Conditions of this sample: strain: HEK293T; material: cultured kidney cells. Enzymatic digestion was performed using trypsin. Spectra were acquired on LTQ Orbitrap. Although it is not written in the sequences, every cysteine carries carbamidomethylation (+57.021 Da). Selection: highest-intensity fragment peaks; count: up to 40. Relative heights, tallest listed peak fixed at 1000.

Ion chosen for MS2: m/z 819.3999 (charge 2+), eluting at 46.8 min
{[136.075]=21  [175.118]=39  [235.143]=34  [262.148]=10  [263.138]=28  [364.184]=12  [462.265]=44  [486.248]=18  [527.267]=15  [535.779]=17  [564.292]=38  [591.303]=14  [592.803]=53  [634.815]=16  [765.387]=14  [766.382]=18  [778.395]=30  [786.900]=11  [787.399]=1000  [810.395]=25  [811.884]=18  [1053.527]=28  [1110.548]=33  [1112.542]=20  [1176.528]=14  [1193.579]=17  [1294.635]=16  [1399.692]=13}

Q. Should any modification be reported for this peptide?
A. Yes. What should be reported: oxidation on M4.

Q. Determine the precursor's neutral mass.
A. Evaluating 2 × (m/z − 1.00728) gives 1636.785 Da.

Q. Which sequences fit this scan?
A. VYTM[Oxidation]GPPREELSSR
Reliability: 0.99
Other candidates: none

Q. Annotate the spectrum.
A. Y immonium at 136.075, y1 at 175.118, a2 at 235.143, y2 at 262.148, b2 at 263.138, b3 at 364.184, y4 at 462.265, y9-NH3++ at 527.267, y9++ at 535.779, y10++ at 564.292, y5 at 591.303, precursor-CH4SO++ at 787.399, precursor-H2O++ at 810.395, y9-NH3 at 1053.527, y10-NH3 at 1110.548, b10 at 1176.528

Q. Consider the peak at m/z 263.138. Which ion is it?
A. That peak, m/z 263.138, is b2: the first 2 residues (VY), charge 1+.

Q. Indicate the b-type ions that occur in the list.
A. b2, b3 and b10.